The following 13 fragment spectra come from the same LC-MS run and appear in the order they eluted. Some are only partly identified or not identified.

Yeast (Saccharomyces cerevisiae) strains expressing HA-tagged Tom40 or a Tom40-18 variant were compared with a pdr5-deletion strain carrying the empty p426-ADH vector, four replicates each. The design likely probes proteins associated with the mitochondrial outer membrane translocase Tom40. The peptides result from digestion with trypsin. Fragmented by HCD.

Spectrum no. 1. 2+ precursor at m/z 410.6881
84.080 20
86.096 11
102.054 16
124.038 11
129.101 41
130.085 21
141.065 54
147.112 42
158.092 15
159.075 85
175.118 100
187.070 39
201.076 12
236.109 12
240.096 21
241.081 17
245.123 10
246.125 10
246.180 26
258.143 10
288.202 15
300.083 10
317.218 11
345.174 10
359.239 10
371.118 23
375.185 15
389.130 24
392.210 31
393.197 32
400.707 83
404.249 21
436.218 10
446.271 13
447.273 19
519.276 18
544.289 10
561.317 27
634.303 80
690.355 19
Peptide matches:
1. GEDDSAVK | very strong, 99%
Modified residues: none
Share of listed intensity explained: 43%
Bond coverage: 6 of 7
Assignments:
- 159.075: a2
- 634.303: y6
- 147.112: y1
- 129.101: y1-H2O
- 187.070: b2
- 246.180: y2
- 389.130: internal DDSA
- 404.249: y4
- 130.085: y1-NH3
- 84.080: imm. K-NH3
- 519.276: y5
- 102.054: imm. E
- 317.218: y3
- 258.143: internal SAV

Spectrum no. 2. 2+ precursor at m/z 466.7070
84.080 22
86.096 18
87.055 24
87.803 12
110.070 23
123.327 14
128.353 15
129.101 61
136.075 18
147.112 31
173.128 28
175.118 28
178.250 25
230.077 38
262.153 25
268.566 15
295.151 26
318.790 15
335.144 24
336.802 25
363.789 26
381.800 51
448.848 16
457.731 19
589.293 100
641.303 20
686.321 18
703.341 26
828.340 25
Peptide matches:
1. NDNPETSR | strong, 95%
Modified residues: none
Share of listed intensity explained: 34%
Bond coverage: 4 of 7
Assignments:
- 589.293: y5
- 230.077: b2
- 175.118: y1
- 703.341: y6
- 295.151: y5 2+
- 262.153: y2
- 87.055: a1

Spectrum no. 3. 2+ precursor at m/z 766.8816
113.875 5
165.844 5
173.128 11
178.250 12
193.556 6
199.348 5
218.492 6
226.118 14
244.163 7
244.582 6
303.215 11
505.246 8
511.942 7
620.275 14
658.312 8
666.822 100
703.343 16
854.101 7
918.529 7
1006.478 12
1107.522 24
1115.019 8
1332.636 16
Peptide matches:
1. TVPQTSEQETEKR | strong, 90%
Modified residues: none
Share of listed intensity explained: 62%
Bond coverage: 4 of 12
Assignments:
- 666.822: y11 2+
- 1107.522: y9
- 1332.636: y11
- 226.118: internal PQ
- 1006.478: y8
- 173.128: a2
- 303.215: y2
- 658.312: y11-NH3 2+

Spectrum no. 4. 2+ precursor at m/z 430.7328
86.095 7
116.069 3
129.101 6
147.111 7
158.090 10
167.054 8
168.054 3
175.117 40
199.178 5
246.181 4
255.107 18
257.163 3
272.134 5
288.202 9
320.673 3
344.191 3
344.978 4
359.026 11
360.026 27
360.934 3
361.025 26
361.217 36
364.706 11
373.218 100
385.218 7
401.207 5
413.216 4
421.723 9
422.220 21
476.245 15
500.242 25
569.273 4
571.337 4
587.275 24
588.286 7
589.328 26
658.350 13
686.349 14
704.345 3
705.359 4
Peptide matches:
1. DRLDSVR | very strong, 99%
Modified residues: none
Share of listed intensity explained: 72%
Bond coverage: 6 of 6
Assignments:
- 373.218: y6 2+
- 175.117: y1
- 361.217: y3
- 589.328: y5
- 500.242: b4
- 587.275: b5
- 422.220: precursor-NH3 2+
- 255.107: b2-NH3
- 476.245: y4
- 686.349: b6
- 658.350: a6
- 364.706: y6-NH3 2+
- 158.090: y1-NH3
- 421.723: precursor-H2O 2+
- 86.095: imm. L/I
- 385.218: b3
- 272.134: b2
- 257.163: y2-NH3
- 344.191: y3-NH3

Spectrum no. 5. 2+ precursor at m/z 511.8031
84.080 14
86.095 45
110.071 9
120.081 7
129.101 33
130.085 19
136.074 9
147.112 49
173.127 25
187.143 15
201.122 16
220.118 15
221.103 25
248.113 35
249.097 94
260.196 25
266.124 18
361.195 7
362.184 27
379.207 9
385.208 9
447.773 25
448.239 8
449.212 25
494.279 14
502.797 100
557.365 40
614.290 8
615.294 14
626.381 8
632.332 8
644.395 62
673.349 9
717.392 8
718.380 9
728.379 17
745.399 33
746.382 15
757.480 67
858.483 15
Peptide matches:
1. QHLSPSLIK | very strong, 99%
Modified residues: none
Share of listed intensity explained: 83%
Bond coverage: 6 of 8
Assignments:
- 502.797: precursor-H2O 2+
- 249.097: b2-NH3
- 757.480: y7
- 644.395: y6
- 147.112: y1
- 86.095: imm. L/I
- 557.365: y5
- 248.113: b2-H2O
- 129.101: y1-H2O
- 745.399: b7-H2O
- 362.184: b3-NH3
- 447.773: y8 2+
- 260.196: y2
- 449.212: b4-NH3
- 173.127: internal LS-CO
- 130.085: y1-NH3
- 266.124: b2
- 201.122: internal LS
- 746.382: b7-NH3
- 858.483: b8-H2O
- 84.080: imm. K-NH3
- 379.207: b3
- 385.208: internal LSPS
- 110.071: imm. H
- 626.381: y6-H2O
- 361.195: b3-H2O

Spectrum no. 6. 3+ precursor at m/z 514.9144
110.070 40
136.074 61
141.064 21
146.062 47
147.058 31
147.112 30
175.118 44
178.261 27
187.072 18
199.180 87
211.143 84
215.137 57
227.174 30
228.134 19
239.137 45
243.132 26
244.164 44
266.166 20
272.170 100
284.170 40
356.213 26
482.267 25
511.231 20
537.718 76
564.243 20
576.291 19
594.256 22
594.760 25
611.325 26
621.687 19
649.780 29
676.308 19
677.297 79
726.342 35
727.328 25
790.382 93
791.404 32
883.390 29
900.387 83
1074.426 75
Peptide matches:
1. ILEIC[+71.0371]C[+71.0371]DETHPK | strong, 90%
Assignments:
- 199.180: a2
- 900.387: y7
- 537.718: y8 2+
- 1074.426: y8
- 244.164: y2
- 110.070: imm. H
- 726.342: y6
- 227.174: b2
- 147.112: y1
- 649.780: y10-H2O 2+
- 611.325: y5
- 356.213: b3
- 482.267: y4
- 594.760: y9 2+ isotope
- 594.256: y9 2+

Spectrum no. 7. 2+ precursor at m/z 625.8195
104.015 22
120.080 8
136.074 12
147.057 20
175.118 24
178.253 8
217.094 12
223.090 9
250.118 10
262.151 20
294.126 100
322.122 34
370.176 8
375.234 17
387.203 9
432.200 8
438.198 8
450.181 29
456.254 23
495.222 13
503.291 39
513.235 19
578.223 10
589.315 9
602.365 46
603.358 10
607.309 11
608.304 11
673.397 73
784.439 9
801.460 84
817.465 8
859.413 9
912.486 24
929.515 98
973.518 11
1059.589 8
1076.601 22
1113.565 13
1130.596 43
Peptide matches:
1. C[+71.0371]FQQAVQLSR | strong, 90%
Assignments:
- 294.126: a2
- 929.515: y8
- 801.460: y7
- 673.397: y6
- 602.365: y5
- 503.291: y4
- 322.122: b2
- 450.181: b3
- 175.118: y1
- 912.486: y8-NH3
- 456.254: y8-H2O 2+
- 1076.601: y9
- 262.151: y2
- 147.057: a1
- 375.234: y3
- 784.439: y7-NH3
- 120.080: imm. F

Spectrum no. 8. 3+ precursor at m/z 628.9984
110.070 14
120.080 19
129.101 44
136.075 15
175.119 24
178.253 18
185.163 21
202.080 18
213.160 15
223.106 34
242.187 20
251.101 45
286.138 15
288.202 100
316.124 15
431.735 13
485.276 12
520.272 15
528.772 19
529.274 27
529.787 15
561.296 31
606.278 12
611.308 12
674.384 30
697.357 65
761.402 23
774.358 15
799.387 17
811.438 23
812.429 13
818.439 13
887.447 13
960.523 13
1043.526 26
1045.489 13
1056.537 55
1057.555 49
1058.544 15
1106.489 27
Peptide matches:
1. SYLKPEENLHLGTDLR | very strong, 99%
Modified residues: none
Share of listed intensity explained: 52%
Bond coverage: 8 of 15
Assignments:
- 288.202: y2
- 697.357: y12 2+
- 1056.537: b9-H2O
- 251.101: b2
- 223.106: a2
- 561.296: y5
- 674.384: y6
- 175.119: y1
- 811.438: y7
- 761.402: y13 2+
- 242.187: internal LK
- 528.772: b9-H2O 2+
- 799.387: b14 2+
- 136.075: imm. Y
- 110.070: imm. H

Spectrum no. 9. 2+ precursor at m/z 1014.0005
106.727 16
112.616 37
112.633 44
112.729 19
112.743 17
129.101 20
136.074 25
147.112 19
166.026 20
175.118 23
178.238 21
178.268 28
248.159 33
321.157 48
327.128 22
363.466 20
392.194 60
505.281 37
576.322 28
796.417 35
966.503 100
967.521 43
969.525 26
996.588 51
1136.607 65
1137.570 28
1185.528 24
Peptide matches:
1. LDAGTNATM[+15.9949]GIGLGYALAC[+71.0371]K | strong, 90%
Assignments:
- 966.503: y9
- 1136.607: y11
- 392.194: y3
- 321.157: y2
- 505.281: y4
- 576.322: y5
- 136.074: imm. Y
- 129.101: y1-H2O
- 147.112: y1

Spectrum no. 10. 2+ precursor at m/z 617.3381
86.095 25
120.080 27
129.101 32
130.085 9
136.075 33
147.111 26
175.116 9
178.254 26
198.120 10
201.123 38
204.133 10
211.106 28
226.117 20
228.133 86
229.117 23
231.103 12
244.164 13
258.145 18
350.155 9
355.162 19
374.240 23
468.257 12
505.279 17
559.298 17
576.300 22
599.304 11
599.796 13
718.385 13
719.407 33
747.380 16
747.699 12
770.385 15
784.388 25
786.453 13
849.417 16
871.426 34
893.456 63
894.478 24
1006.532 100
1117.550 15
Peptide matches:
1. VQLC[+71.0371]TLMNIK | strong, 90%
Assignments:
- 1006.532: y8
- 228.133: b2
- 893.456: y7
- 719.407: y6
- 129.101: y1-H2O
- 211.106: b2-NH3
- 147.111: y1
- 86.095: imm. L/I
- 374.240: y3
- 505.279: y4
- 559.298: y9-NH3 2+
- 1117.550: y9-NH3
- 130.085: y1-NH3

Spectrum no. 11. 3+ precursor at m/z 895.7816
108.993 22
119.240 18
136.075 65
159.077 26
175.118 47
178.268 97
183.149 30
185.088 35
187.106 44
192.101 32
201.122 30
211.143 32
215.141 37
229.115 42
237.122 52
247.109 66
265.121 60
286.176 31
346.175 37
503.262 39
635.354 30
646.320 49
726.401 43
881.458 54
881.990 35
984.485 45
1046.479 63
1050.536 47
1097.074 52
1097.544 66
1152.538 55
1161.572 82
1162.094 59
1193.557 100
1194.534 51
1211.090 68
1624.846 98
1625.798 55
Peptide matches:
1. YTVEGVQFHPESILTEEGHLMIR | strong, 90%
Modified residues: none
Share of listed intensity explained: 37%
Bond coverage: 8 of 22
Assignments:
- 1624.846: y14
- 1161.572: y20 2+
- 247.109: b2-H2O
- 136.075: imm. Y
- 265.121: b2
- 881.458: y15 2+
- 237.122: a2
- 1097.074: y19 2+
- 175.118: y1
- 984.485: y8
- 726.401: y6
- 346.175: b3-H2O

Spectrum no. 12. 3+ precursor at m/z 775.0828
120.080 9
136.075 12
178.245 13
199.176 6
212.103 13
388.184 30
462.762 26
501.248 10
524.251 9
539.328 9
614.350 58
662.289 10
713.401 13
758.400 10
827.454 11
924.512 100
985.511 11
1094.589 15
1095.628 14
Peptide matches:
1. [Gln->pyro-Glu]-QYLITQNGSIQGLPNVPQELK | weak, 60%
2. another sequence or form | weak, 40%
Assignments:
- 924.512: y8
- 614.350: y5
- 388.184: b3
- 462.762: y8 2+
- 212.103: internal PN
- 136.075: imm. Y
- 827.454: y7

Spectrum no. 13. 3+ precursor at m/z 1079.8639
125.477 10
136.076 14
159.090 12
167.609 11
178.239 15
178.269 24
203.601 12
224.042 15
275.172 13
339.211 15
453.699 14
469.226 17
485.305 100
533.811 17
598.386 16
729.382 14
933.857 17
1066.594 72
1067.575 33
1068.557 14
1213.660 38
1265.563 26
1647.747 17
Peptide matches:
1. ATYESEVEKLDWEDESIFPEELLPIQK | weak, 60%
2. another sequence or form | weak, 40%
Assignments:
- 485.305: y4
- 1066.594: y9
- 1213.660: y10
- 1265.563: b11
- 533.811: y9 2+
- 469.226: internal PEEL
- 598.386: y5
- 136.076: imm. Y
- 275.172: y2
- 159.090: imm. W